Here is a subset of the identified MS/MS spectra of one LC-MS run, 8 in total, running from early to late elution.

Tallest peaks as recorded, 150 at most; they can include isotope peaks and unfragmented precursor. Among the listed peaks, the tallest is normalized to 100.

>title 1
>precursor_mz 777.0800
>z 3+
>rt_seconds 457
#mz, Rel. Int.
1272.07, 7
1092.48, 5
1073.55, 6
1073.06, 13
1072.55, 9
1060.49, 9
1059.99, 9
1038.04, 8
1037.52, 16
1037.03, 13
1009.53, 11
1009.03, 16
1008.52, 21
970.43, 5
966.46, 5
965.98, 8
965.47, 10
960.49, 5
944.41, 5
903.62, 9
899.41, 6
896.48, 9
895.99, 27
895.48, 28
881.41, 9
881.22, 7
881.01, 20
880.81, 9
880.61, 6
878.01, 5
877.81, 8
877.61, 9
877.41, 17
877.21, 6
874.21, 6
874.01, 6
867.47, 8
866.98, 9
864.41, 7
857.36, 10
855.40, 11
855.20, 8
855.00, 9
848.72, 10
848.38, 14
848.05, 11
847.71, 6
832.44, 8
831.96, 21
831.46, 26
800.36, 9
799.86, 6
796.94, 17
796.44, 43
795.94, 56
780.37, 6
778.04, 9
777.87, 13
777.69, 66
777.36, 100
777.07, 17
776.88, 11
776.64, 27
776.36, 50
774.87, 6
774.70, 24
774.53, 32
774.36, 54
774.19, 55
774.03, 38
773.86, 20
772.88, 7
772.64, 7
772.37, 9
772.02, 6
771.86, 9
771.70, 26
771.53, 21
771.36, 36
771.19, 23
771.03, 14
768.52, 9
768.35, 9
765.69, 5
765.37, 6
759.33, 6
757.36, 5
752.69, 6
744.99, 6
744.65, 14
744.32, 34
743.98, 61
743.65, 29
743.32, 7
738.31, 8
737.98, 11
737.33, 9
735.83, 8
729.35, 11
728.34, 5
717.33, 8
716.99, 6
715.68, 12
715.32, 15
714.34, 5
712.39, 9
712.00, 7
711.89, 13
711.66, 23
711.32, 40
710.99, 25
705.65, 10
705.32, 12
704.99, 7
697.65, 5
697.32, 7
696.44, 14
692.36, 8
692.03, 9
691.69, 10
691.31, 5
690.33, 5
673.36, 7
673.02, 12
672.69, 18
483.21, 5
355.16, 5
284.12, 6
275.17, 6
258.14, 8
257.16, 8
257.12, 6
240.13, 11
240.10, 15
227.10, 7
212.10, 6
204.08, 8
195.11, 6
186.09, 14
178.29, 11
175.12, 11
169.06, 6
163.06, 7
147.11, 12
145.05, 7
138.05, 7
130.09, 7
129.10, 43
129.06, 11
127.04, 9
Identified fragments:
147.11	y1
696.44	y6
711.89	y12++
795.94	y14++
831.46	y15++
866.98	y16++
895.48	y17++
1008.52	y19++
1037.03	y20++
1072.55	y21++
186.09	b2
257.12	b3
129.10	y1-H2O
130.09	y1-NH3
169.06	b2-NH3
240.10	b3-NH3
777.07	precursor+++
712.39	y12++ iso1
796.44	y14++ iso1
796.94	y14++ iso2
831.96	y15++ iso1
895.99	y17++ iso1
1009.03	y19++ iso1
1009.53	y19++ iso2
Candidate: GQAGPEGAAPAPEEDKKPKPARK
Reliability: strong
Alternatives: none close
Modifications: none
Precursor error: -0.2 ppm
Share of listed intensity explained: 21%
Organism: Mus musculus

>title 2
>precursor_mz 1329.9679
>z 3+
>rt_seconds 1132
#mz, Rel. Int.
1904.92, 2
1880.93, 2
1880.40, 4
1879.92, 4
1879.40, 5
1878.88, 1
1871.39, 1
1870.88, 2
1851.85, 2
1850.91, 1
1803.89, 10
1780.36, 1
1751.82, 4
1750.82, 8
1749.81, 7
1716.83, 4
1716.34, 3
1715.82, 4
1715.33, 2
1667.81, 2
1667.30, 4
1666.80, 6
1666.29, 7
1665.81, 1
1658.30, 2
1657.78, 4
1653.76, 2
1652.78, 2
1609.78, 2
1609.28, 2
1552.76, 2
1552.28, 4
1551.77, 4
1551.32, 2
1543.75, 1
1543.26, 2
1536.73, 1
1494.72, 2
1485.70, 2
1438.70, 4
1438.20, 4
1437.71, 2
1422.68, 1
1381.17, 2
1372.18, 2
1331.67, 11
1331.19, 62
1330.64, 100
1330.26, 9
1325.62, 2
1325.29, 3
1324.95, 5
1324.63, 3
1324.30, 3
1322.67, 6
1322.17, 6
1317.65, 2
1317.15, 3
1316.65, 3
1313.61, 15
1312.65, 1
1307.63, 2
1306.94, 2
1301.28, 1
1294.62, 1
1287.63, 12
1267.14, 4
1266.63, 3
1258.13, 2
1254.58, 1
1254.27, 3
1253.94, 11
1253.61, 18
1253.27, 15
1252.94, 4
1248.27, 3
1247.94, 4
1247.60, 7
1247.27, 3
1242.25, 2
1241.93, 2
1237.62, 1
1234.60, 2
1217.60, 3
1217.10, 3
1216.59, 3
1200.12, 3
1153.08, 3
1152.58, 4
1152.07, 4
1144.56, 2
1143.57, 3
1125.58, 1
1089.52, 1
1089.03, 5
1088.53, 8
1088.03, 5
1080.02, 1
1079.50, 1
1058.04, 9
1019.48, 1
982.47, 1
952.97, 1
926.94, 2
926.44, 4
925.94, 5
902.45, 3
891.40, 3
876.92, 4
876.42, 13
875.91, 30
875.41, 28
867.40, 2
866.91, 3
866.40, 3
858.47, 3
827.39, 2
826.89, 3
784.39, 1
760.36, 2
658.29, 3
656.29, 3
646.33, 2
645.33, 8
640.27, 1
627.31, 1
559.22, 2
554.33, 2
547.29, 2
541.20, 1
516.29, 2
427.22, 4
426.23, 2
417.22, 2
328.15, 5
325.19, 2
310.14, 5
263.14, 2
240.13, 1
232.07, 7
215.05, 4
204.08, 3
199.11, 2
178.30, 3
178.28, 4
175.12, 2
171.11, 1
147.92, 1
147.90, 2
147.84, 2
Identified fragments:
175.12	y1
417.22	y3
516.29	y4
645.33	y5
760.36	y6
891.40	y7
1019.48	y8
1234.60	y10
1652.78	y14
826.89	y14++
1749.81	y15
875.41	y15++
925.94	y16++
982.47	y17++
1088.03	y19++
1152.07	y20++
1216.59	y21++
1316.65	y23++
1437.71	y25++
1665.81	y29++
1715.33	y30++
1878.88	y33++
1252.94	y33+++
232.07	b2
559.22	b5
658.29	b6
627.31	y5-H2O
866.40	y15-H2O++
866.91	y15-NH3++
1079.50	y19-NH3++
1143.57	y20-NH3++
1307.63	y23-H2O++
1372.18	y24-NH3++
541.20	b5-H2O
640.27	b6-H2O
204.08	a2
1324.30	precursor-NH3+++
171.11	int PT-CO
199.11	int PT
310.14	int PTE-H2O
325.19	int PNI
328.15	int PTE
426.23	int PNIT
427.22	int PTEV
656.29	int PTEVND
646.33	y5 iso1
827.39	y14++ iso1
875.91	y15++ iso1
876.42	y15++ iso2
876.92	y15++ iso3
926.44	y16++ iso1
926.94	y16++ iso2
1088.53	y19++ iso1
1089.03	y19++ iso2
1152.58	y20++ iso1
1153.08	y20++ iso2
1217.10	y21++ iso1
1217.60	y21++ iso2
1253.27	y33+++ iso1
1253.61	y33+++ iso2
1253.94	y33+++ iso3
1317.15	y23++ iso1
1317.65	y23++ iso2
1324.63	precursor-NH3+++ iso1
1324.95	precursor-NH3+++ iso2
1325.29	precursor-NH3+++ iso3
1438.20	y25++ iso1
1438.70	y25++ iso2
1715.82	y30++ iso1
1750.82	y15 iso1
1751.82	y15 iso2
Candidate: AC(+57.02)PTEVNDNLNQTVEKPNITPPASYTNKMDEVQNR
Reliability: very strong
Alternatives: none close
Modifications: carbamidomethylation on C2
Precursor error: +2.0 ppm
Share of listed intensity explained: 44%
Organism: Mus musculus

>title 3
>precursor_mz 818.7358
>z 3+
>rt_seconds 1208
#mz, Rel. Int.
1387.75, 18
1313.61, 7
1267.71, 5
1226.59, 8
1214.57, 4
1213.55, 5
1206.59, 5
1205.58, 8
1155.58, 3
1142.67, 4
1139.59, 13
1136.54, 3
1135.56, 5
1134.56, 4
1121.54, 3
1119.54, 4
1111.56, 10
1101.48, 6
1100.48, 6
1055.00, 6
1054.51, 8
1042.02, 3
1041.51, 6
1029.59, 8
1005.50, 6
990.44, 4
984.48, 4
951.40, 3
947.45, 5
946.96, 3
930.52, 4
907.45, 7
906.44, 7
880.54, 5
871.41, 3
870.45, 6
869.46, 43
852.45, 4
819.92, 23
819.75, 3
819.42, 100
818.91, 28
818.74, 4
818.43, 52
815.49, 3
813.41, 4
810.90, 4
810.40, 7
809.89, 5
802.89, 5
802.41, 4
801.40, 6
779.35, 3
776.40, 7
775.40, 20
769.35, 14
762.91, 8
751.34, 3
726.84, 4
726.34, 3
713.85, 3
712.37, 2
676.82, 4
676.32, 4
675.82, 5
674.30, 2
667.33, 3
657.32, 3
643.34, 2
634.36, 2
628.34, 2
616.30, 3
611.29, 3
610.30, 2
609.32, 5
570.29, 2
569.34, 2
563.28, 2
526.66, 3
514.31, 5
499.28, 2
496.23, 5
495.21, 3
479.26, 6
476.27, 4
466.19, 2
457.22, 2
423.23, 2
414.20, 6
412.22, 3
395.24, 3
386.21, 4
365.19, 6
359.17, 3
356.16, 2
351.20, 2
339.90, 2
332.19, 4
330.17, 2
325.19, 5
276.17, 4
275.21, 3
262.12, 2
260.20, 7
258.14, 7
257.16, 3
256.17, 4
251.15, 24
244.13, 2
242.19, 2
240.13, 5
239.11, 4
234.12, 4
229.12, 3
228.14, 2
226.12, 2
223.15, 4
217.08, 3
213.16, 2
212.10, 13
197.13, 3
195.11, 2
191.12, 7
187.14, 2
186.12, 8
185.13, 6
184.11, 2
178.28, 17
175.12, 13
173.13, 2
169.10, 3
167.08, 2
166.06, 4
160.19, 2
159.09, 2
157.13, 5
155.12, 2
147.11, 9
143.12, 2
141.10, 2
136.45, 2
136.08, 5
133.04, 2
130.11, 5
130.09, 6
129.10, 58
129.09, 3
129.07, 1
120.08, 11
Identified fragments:
147.11	y1
260.20	y2
476.27	y4
775.40	y7
906.44	y8
1005.50	y9
1134.56	y10
1205.58	y11
1054.51	y20++
563.28	b5
779.35	b7
951.40	b9
129.10	y1-H2O
130.09	y1-NH3
242.19	y2-H2O
801.40	y15-NH3++
616.30	b12-H2O++
191.12	a2
120.08	imm F
130.11	y1-H2O iso1
776.40	y7 iso1
907.45	y8 iso1
1135.56	y10 iso1
1206.59	y11 iso1
Candidate: AFKTDSEGDIGKAEVMPAMSELK
Reliability: very strong
Alternatives: none close
Modifications: none
Precursor error: +1.5 ppm
Share of listed intensity explained: 20%
Organism: Mus musculus

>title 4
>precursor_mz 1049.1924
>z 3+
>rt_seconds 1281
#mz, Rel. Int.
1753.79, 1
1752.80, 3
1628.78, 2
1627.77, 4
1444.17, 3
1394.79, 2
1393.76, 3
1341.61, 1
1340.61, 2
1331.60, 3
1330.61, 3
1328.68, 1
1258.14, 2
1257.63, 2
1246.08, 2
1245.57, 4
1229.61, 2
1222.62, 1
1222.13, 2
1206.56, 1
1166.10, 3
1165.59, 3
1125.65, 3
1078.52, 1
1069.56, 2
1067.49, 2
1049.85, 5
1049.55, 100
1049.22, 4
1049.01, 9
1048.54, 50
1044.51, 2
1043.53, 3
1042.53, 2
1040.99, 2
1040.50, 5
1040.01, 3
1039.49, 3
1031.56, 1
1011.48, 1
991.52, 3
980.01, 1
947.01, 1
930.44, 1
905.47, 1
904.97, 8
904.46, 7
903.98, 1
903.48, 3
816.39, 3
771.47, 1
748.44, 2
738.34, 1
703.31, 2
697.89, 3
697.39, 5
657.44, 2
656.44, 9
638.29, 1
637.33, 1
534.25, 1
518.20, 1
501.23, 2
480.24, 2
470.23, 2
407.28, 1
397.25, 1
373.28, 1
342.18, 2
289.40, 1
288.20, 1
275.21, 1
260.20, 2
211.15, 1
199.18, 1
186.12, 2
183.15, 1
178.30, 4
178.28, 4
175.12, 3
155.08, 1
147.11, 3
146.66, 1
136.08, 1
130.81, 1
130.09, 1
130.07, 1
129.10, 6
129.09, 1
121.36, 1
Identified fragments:
147.11	y1
260.20	y2
373.28	y3
656.44	y6
771.47	y7
1125.65	y10
1393.76	y13
697.39	y13++
903.48	y17++
947.01	y18++
1165.59	y22++
1222.13	y23++
186.12	b2
501.23	b5
703.31	b7
816.39	b8
930.44	b10
1067.49	b11
534.25	b11++
1340.61	b13
1752.80	b17
1245.57	b24++
129.10	y1-H2O
130.09	y1-NH3
1043.53	precursor-NH3+++
155.08	int GP
397.25	int PSVL
470.23	int PEKD
657.44	y6 iso1
697.89	y13++ iso1
903.98	y17++ iso1
1166.10	y22++ iso1
1222.62	y23++ iso1
1246.08	b24++ iso1
1341.61	b13 iso1
1753.79	b17 iso1
Candidate: GKDEAMAIGGHWSPSLDGPNPEKDPSVLIK
Reliability: very strong
Alternatives: none close
Modifications: none
Precursor error: +0.1 ppm
Share of listed intensity explained: 25%
Organism: Mus musculus

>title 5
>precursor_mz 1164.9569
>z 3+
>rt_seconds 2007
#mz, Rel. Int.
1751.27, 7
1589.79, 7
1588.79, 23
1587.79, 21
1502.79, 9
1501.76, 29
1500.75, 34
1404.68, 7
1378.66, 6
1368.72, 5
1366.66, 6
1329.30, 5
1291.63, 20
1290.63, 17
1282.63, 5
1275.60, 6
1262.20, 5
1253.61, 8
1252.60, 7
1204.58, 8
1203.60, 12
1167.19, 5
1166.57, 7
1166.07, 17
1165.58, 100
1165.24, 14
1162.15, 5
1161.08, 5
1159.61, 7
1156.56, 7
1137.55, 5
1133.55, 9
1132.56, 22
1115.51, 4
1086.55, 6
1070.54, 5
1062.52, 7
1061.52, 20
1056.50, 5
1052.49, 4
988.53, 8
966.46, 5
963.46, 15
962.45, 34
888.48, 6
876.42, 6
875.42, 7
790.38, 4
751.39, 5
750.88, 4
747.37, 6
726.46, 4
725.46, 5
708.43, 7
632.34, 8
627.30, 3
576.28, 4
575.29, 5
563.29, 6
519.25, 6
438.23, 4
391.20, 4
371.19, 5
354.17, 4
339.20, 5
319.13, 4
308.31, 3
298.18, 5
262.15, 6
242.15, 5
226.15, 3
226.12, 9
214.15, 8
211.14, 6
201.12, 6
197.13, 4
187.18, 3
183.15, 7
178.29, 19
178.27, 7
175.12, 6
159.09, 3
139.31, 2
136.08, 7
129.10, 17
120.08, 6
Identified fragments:
175.12	y1
262.15	y2
391.20	y3
519.25	y4
632.34	y5
747.37	y6
875.42	y7
962.45	y8
1061.52	y9
1132.56	y10
1203.60	y11
1290.63	y12
1500.75	y14
750.88	y14++
1587.79	y15
242.15	b2
371.19	b3
725.46	b6
354.17	b3-NH3
298.18	b5-NH3++
708.43	b6-NH3
888.48	b16-NH3++
988.53	b18-NH3++
214.15	a2
183.15	int LP-CO
201.12	int LS
211.14	int LP
226.12	int PQ
339.20	int PQL
726.46	b6 iso1
751.39	y14++ iso1
876.42	y7 iso1
963.46	y8 iso1
1133.55	y10 iso1
1291.63	y12 iso1
1501.76	y14 iso1
1588.79	y15 iso1
1589.79	y15 iso2
Candidate: QLELKLPTPQLSLEDSISPLSAAVSQDIQESR
Reliability: very strong
Alternatives: none close
Modifications: none
Precursor error: +3.7 ppm
Share of listed intensity explained: 51%
Organism: Mus musculus

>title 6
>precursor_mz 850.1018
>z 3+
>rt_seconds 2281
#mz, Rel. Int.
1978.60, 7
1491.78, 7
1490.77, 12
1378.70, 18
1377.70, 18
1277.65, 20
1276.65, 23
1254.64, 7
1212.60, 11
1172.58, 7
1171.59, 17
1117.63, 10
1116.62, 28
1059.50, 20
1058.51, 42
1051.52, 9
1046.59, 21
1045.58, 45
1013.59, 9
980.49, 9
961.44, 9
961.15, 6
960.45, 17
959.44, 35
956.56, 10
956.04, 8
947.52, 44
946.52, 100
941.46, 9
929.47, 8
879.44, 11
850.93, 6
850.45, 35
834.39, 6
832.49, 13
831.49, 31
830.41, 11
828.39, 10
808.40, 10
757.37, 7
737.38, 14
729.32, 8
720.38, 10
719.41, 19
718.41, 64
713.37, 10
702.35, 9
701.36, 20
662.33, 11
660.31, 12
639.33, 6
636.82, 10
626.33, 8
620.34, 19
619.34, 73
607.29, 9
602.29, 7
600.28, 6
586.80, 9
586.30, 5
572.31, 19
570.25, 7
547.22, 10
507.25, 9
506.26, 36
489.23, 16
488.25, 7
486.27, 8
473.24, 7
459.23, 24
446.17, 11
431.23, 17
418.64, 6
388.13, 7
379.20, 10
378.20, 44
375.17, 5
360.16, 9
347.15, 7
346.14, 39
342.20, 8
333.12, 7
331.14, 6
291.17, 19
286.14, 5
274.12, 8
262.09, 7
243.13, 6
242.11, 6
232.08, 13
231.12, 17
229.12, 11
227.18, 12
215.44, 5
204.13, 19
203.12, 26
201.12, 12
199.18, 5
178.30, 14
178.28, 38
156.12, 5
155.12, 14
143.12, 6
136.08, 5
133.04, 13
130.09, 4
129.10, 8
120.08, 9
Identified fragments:
204.13	y2
291.17	y3
378.20	y4
506.26	y5
619.34	y6
718.41	y7
831.49	y8
946.52	y9
1045.58	y10
1116.62	y11
1276.65	y12
1377.70	y13
1490.77	y14
231.12	b2
346.14	b3
459.23	b4
572.31	b5
701.36	b6
959.44	b8
1058.51	b9
1171.59	b10
129.10	y1-H2O
130.09	y1-NH3
488.25	y5-H2O
489.23	y5-NH3
737.38	y14-NH3++
980.49	y18-NH3++
1254.64	b11-H2O
203.12	a2
431.23	a4
199.18	int IL-CO
201.12	int DI-CO
227.18	int IL
229.12	int DI
232.08	int C(+57.02)A
243.13	int LE
262.09	int TC(+57.02)
331.14	int C(+57.02)AV
333.12	int TC(+57.02)A
342.20	int DIL
360.16	int MDI
375.17	int LTC(+57.02)
388.13	int EEE
446.17	int C(+57.02)AVD
473.24	int MDIL
133.04	imm C(cam)
347.15	b3 iso1
379.20	y4 iso1
620.34	y6 iso1
719.41	y7 iso1
832.49	y8 iso1
947.52	y9 iso1
960.45	b8 iso1
961.44	b8 iso2
1046.59	y10 iso1
1059.50	b9 iso1
1172.58	b10 iso1
1277.65	y12 iso1
1378.70	y13 iso1
1491.78	y14 iso1
Candidate: VMDILEEEVLTC(+57.02)AVDLVLQSSGK
Reliability: very strong
Alternatives: none close
Modifications: carbamidomethylation on C12
Precursor error: +0.9 ppm
Share of listed intensity explained: 72%
Organism: Mus musculus
Apparently also in the isolation window: LC(+57.02)YVALDFEQEMATAASSSSLEK, 3+, precursor 850.73. Ions: b2 274.12, b5 607.29, y8 808.40, y9 879.44, y11 1051.52

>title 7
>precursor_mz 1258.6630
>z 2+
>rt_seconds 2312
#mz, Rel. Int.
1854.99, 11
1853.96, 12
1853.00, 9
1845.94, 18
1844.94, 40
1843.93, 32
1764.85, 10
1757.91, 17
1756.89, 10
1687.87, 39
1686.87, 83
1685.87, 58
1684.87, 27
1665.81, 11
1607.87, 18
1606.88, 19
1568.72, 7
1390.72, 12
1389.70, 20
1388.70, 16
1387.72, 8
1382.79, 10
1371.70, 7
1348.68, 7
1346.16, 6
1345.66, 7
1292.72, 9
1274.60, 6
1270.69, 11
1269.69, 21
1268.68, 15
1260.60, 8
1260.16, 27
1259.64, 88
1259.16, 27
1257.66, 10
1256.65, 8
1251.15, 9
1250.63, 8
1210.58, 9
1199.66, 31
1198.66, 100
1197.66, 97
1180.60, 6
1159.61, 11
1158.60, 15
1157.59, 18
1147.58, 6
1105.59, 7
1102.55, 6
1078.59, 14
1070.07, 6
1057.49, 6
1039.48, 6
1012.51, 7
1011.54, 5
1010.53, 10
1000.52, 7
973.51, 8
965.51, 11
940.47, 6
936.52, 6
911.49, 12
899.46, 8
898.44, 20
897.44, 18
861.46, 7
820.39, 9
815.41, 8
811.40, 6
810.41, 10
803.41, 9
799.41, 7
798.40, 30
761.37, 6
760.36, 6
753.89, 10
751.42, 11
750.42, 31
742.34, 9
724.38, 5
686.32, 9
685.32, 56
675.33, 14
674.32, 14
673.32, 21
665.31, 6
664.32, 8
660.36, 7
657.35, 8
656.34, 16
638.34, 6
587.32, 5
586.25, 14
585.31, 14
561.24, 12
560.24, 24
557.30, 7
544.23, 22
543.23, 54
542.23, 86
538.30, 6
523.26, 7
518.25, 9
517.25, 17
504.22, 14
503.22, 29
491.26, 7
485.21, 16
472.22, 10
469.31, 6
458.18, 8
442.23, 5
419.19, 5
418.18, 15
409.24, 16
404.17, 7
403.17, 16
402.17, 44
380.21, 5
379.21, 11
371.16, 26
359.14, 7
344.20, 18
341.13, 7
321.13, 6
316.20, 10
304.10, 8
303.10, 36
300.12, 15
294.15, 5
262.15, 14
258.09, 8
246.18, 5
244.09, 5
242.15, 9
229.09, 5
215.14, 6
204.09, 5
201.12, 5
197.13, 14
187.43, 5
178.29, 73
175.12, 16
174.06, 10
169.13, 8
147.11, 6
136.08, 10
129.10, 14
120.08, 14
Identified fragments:
175.12	y1
262.15	y2
660.36	y6
1197.66	y11
1268.68	y12
1853.00	y17
174.06	b1
321.13	b2
418.18	b3
517.25	b4
664.32	b5
120.08	imm F
419.19	b3 iso1
1198.66	y11 iso1
1199.66	y11 iso2
1269.69	y12 iso1
1270.69	y12 iso2
Candidate: (+42.01)-MFPVFPC(+57.02)TLLAPPFPVLGLDSR
Reliability: strong
Alternatives: none close
Modifications: acetylation on the N-terminus and carbamidomethylation on C7
Precursor error: +4.3 ppm
Share of listed intensity explained: 16%
Organism: Mus musculus

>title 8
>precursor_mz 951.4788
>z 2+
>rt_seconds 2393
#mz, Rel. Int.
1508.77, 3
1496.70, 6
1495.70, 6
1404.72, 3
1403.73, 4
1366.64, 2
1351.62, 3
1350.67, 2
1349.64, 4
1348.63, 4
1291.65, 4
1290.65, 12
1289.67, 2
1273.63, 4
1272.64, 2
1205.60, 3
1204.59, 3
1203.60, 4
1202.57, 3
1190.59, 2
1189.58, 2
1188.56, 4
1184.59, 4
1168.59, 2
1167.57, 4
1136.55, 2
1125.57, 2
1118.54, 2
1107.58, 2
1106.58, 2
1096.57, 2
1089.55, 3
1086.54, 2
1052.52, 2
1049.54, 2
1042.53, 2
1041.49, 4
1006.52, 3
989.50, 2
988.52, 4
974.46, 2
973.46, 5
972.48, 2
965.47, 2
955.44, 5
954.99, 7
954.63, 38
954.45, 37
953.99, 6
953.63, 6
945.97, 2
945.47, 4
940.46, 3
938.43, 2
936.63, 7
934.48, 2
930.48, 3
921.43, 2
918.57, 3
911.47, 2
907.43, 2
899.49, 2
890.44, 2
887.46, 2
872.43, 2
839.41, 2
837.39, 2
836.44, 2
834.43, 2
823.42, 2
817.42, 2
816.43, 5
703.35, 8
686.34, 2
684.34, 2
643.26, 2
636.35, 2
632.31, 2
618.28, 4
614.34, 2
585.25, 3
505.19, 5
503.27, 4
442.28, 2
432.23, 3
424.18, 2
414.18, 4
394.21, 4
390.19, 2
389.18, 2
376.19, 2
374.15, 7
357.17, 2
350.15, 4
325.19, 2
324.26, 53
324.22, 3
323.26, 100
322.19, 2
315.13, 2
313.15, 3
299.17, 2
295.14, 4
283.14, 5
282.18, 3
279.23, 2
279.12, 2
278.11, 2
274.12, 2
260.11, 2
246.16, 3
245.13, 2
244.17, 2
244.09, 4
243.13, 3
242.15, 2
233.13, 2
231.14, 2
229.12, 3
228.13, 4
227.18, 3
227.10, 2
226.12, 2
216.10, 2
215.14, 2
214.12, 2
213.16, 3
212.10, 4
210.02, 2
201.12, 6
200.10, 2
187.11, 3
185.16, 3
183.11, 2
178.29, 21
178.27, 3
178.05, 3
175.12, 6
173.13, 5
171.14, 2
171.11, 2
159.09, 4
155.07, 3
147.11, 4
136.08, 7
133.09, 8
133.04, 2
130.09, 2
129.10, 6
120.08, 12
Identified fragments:
175.12	y1
503.27	y4
632.31	y5
703.35	y6
816.43	y7
887.46	y8
988.52	y9
823.42	y14++
1086.54	b9
133.04	imm C(cam)
Candidate: KQC(+57.02)QQLQTAIAEAEQR
Reliability: strong
Alternatives: none close
Modifications: carbamidomethylation on C3
Precursor error: +0.3 ppm
Share of listed intensity explained: 5%

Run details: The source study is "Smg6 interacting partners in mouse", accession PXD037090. Source organism: Mus musculus. Sample details: material: chromatoid body from testis; genotype: Smg6 germ-cell conditional knockout (Ngn3-Cre); extract: DDX4 immunoprecipitation (chromatoid body isolation). Proteins were proteolysed with trypsin. Instrument and fragmentation method: LTQ Orbitrap Elite, HCD.